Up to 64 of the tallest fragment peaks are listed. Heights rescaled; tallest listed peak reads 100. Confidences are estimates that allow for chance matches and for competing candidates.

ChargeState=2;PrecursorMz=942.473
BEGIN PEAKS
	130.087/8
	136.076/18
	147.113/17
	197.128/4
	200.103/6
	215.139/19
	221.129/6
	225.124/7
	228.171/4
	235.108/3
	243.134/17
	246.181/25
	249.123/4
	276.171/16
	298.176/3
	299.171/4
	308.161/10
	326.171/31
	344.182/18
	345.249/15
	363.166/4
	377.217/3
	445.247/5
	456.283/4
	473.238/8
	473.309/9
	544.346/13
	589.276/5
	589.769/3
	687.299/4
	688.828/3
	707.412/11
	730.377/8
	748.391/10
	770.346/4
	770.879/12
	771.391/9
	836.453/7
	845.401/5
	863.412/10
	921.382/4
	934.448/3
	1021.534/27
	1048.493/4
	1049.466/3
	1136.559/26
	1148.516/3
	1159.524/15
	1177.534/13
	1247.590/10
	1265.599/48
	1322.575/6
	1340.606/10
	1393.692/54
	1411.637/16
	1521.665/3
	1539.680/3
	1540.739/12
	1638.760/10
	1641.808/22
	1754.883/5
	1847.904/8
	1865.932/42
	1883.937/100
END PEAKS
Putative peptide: ELTFKEDGQEYAQVVK
Probability: 0.99
Lower-ranked matches: none close
Mods: none; Elemental formula: C84H130N20O29; Theoretical neutral mass: 1882.9313 Da; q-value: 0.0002; From protein: Eukaryotic translation initiation factor 1A (BJF96_g3786, A0A2J8CMQ3); Protein positions: 25-40; Precursor neutral mass: 1882.931 Da; Stretches of unproven order: G8-Q9
Annotated peaks: 130.087 -> y1-17 | 136.076 -> immonium Y | 147.113 -> y1 | 200.103 -> int. AQ | 215.139 -> a2 | 221.129 -> int. TF-28 | 225.124 -> b2-18 | 228.171 -> y2-18 | 235.108 -> int. YA | 243.134 -> b2 | 246.181 -> y2 | 249.123 -> int. TF | 276.171 -> int. FK | 299.171 -> int. AQV | 326.171 -> b3-18 | 344.182 -> b3 | 345.249 -> y3 | 363.166 -> int. YAQ | 377.217 -> int. TFK | 456.283 -> y4-17 | 473.238 -> b4-18 | 473.309 -> y4 | 544.346 -> y5 | 589.276 -> b10^2+ | 688.828 -> y12-17^2+ | 707.412 -> y6 | 730.377 -> b6-18 | 748.391 -> b6 | 770.346 -> b13^2+ | 770.879 -> y13^2+ | 836.453 -> y7 | 845.401 -> b7-18 | 863.412 -> b7 | 1021.534 -> y9 | 1048.493 -> b9 | 1136.559 -> y10 | 1159.524 -> b10-18 | 1177.534 -> b10 | 1247.590 -> y11-18 | 1265.599 -> y11 | 1322.575 -> b11-18 | 1340.606 -> b11 | 1393.692 -> y12 | 1411.637 -> b12 | 1521.665 -> b13-18 | 1539.680 -> b13 | 1540.739 -> y13 | 1638.760 -> b14 | 1641.808 -> y14 | 1754.883 -> y15 | 1883.937 -> parent

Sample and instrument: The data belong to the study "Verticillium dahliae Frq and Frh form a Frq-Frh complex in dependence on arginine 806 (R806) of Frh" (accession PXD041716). In terms of species, the sample is from Verticillium dahliae JR2. Mycelia grown 2 days in simulated xylem medium in light; GFP-trap pull-down; chloroform-methanol extraction; trypsin digestion with RapiGest; StageTip cleanup; LC-MS/MS on Q Exactive HF (HCD); MaxQuant/Perseus label-free analysis. Sample details: strain: JR2; material: mycelium; medium: simulated xylem medium; time: 2 days; extract: GFP pull-down eluate. Cleavage enzyme: trypsin. Measurements were performed with Q Exactive HF as the instrument. These are deconvoluted peaks, so an ion of higher charge, the precursor included, can appear at its 1+ m/z.